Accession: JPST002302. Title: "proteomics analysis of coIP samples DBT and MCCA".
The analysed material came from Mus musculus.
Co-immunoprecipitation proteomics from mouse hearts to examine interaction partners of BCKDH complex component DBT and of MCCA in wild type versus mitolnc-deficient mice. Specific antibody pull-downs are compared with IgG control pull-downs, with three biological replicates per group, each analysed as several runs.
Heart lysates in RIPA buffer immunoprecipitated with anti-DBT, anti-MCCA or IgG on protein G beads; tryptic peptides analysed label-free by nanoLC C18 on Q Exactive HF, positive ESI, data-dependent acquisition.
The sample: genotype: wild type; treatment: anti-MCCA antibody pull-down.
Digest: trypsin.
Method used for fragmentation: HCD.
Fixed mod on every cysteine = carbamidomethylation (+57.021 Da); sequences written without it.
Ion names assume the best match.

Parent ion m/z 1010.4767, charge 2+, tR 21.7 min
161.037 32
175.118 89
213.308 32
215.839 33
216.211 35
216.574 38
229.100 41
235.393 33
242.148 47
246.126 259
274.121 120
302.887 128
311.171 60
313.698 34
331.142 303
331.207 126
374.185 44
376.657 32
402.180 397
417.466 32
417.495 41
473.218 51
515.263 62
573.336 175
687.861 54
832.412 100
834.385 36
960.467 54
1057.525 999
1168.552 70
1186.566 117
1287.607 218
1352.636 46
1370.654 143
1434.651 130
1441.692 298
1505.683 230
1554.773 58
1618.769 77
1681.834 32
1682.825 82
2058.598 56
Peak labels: 175.118 (y1 +R); 331.207 (y3 +GV); 573.336 (y5 +LQ[Deamidated]); 832.412 (y8 +GSD); 960.467 (y10 +GA); 1057.525 (y11 +P); 1186.566 (y12 +E); 1287.607 (y13 +T); 1434.651 (y14 +M[Oxidation]); 1505.683 (y15 +A); 1618.769 (y16 +I); 274.121 (b2 +CI); 331.142 (b3 +G); 402.180 (b4 +A); 515.263 (b5 +I); 834.385 (b8 +AM[Oxidation]T); 1168.552 (y12-H2O); 1370.654 (y14-CH4SO); 1441.692 (y15-CH4SO); 1554.773 (y16-CH4SO); 1682.825 (y18-CH4SO); 246.126 (a2); 374.185 (a4); 242.148 (int IGA)
Likeliest peptide: CIGAIAM[Oxidation]TEPGAGSDLQ[Deamidated]GVR
Estimated confidence: confident, 98%
Theoretical neutral mass: 2018.9401 Da
Error: -0.6 ppm
Intensity explained: 84%
Backbone bonds with an ion: 13 of 19
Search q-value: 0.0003
Protein match: Long-chain specific acyl-CoA dehydrogenase, mitochondrial (Acadl, P51174)
Taxon: Mus musculus
Measured neutral mass: 2018.939 Da